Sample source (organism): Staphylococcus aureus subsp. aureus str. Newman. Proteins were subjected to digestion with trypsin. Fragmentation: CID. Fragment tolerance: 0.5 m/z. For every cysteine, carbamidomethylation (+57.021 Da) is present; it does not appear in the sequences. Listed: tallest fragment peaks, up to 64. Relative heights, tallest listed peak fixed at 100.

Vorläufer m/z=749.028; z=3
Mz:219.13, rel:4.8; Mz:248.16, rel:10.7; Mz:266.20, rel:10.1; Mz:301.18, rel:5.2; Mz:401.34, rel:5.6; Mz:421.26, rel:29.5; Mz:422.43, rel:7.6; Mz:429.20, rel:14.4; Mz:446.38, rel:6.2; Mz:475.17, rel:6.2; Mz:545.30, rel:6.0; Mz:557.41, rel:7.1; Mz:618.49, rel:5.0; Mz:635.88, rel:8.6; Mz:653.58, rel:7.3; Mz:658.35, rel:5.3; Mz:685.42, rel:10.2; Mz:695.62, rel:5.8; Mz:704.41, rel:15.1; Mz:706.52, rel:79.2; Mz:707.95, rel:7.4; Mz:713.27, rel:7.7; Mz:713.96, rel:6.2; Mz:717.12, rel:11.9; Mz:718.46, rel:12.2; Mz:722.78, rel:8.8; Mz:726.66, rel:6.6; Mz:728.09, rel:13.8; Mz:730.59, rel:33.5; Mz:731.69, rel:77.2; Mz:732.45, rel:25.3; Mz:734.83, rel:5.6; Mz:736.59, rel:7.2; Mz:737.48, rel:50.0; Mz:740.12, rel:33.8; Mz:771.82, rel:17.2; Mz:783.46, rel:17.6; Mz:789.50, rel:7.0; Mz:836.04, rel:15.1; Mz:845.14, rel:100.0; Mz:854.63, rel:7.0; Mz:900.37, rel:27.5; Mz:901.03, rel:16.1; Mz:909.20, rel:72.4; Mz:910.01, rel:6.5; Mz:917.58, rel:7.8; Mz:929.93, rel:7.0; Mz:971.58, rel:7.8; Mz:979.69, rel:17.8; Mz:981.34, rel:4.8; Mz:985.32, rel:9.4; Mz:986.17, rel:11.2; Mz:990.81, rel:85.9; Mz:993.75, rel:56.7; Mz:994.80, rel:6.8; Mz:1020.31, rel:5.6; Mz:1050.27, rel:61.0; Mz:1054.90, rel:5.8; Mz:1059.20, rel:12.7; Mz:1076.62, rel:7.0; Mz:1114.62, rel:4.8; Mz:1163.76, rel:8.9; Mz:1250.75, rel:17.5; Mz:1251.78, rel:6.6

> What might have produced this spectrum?
GAHYKPEFPERNDEEWLK (99%)

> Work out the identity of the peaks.
446.38 y_3+, 704.41 y_5+, 545.30 y_8++, 658.35 y_10++, 731.69 y_11++, 845.14 y_13++, 909.20 y_14++, 990.81 y_15++, 1059.20 y_16++, 706.52 y_16+++, 266.20 b_3+, 429.20 b_4+, 783.46 b_7+, 713.96 b_12++, 771.82 b_13++, 993.75 b_16++, 1050.27 b_17++, 722.78 y_11-H2O++, 248.16 b_3-H2O+, 836.04 b_14++ or y_13-H2O++

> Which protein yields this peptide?
succinate dehydrogenase (sdhA, A0A0H3K851), residues 530 to 547.

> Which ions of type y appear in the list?
y3, y5, y8, y10, y11, y13, y14, y15 and y16.

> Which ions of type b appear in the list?
b3, b4, b7, b12, b13, b16 and b17.